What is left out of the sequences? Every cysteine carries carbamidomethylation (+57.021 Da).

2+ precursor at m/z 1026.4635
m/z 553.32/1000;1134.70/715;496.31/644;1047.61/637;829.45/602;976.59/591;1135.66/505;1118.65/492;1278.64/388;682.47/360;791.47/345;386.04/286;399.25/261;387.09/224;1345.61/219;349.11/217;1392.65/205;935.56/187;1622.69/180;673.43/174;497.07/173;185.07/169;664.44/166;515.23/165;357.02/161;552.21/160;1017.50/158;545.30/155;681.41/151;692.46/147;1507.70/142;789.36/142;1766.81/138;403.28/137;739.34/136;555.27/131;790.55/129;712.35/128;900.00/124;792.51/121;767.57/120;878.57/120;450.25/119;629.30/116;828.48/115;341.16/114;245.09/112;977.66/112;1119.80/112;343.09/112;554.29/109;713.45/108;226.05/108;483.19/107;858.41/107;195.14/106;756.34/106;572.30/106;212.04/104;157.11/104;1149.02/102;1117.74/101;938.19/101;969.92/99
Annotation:
ion	m/z
y3 +PFK[+8.0142]	399.25
y4 +P	496.31
y5 +G	553.32
y6 +E	682.47
y7 +F	829.45
y8 +F	976.59
y9 +A	1047.61
y10 +A	1118.65
y11 +C	1278.64
y12 +N	1392.65
y13 +D	1507.70
y14 +D	1622.69
y16 +GS	1766.81
y18(2+) +AT	969.92
b2 +LA	185.07
b4 +TG	343.09
b6 +SD	545.30
y6-H2O	664.44
b8-H2O	756.34
a2	157.11
prec-H2O(2+)	1017.50
y5 M+1	554.29
y8 M+1	977.66
y10 M+1	1119.80
Matches:
1. LATGSDDNCAAFFEGPPFK[+8.0142]: almost certain
Modified residues: a heavy SILAC label on K19
Calculated monoisotopic mass: 2050.9186 Da
Error: -3.0 ppm
Bonds covered: 16 of 18
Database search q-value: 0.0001
Source protein: WD repeat-containing protein 1 (WDR1, O75083)
Residues: 162-180
Organism: Homo sapiens
Neutral mass: 2050.912 Da

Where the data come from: Organism: Homo sapiens. Conditions of this sample: strain: HEK293 Flp-In T-REx; material: whole cell lysate; medium: SILAC DMEM high glucose with 10% dialyzed FBS; time: 72 h after siRNA transfection; silac mix: TRABD siRNA versus non-targeting siRNA. Cleavage enzyme: trypsin. The fragmentation method was HCD, and the measurements were made on Orbitrap Ascend. Fragment tolerance: 0.5 m/z.